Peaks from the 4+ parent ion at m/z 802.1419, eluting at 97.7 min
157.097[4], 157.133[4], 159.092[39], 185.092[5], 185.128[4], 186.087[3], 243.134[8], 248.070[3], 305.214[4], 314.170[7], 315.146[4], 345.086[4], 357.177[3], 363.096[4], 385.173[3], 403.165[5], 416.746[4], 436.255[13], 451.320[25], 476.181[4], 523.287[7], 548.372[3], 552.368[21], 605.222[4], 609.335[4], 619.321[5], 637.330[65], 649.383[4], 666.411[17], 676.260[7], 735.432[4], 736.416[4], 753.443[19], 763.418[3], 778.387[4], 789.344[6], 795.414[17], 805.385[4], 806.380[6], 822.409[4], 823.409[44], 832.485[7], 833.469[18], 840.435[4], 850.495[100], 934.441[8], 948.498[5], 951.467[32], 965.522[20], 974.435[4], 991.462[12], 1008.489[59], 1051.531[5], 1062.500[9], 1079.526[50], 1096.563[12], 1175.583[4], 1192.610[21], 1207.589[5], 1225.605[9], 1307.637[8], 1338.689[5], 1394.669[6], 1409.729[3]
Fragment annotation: 451.320 (y1), 552.368 (y2), 666.411 (y3), 753.443 (y4), 850.495 (y5), 965.522 (y6), 1096.563 (y7), 1225.605 (y8), 1338.689 (y9), 1409.729 (y10), 436.255 (b1), 523.287 (b2), 637.330 (b3), 823.409 (b4), 951.467 (b5), 1008.489 (b6), 1079.526 (b7), 1192.610 (b8), 1307.637 (b9), 1394.669 (b10), 649.383 (y3-17), 735.432 (y4-18), 736.416 (y4-17), 832.485 (y5-18), 833.469 (y5-17), 416.746 (y5-18^2), 948.498 (y6-17), 1207.589 (y8-18), 619.321 (b3-18), 806.380 (b4-17), 934.441 (b5-17), 991.462 (b6-17), 1062.500 (b7-17), 1175.583 (b8-17), 609.335 (a3), 795.414 (a4), 1051.531 (a7), 157.097 (internal PS-28), 157.133 (internal AI-28), 185.092 (internal PS), 185.128 (internal AI), 186.087 (internal QG), 243.134 (internal LE), 248.070 (internal SC(+57.02)), 314.170 (internal LEA), 315.146 (internal WQ), 345.086 (internal DSC(+57.02)-18), 357.177 (internal GAID), 363.096 (internal DSC(+57.02)), 403.165 (internal C(+57.02)LE), 476.181 (internal IDSC(+57.02)), 159.092 (Imm-W), 305.214 (tag ion)
Proposed peptides:
#1 (+304.21)-MSNWQGAIDSC(+57.02)LEALEMDPSNTK(+304.21) (0.99)
Modifications: a TMTpro tag on the N-terminus, carbamidomethylation on C11 and a TMTpro tag on K23
Molecular formula: C123[13C]14H219N31[15N]4O46S3
Theoretical neutral mass: 3204.5387 Da
Bond coverage: 20 of 22
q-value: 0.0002
Precursor neutral mass: 3204.538 Da
Order not fixed by the main ion series: C11-E13

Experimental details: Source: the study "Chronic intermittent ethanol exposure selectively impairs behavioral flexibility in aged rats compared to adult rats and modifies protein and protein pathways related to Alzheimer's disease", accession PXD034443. Sample organism: Rattus norvegicus. Sample details: material: hippocampus; time: young adult (8 weeks old at start); tmt mix: ethanol gavage and water gavage rats; fraction: 24. Enzyme used for proteolysis: trypsin. The instrument in this experiment was Q Exactive HF.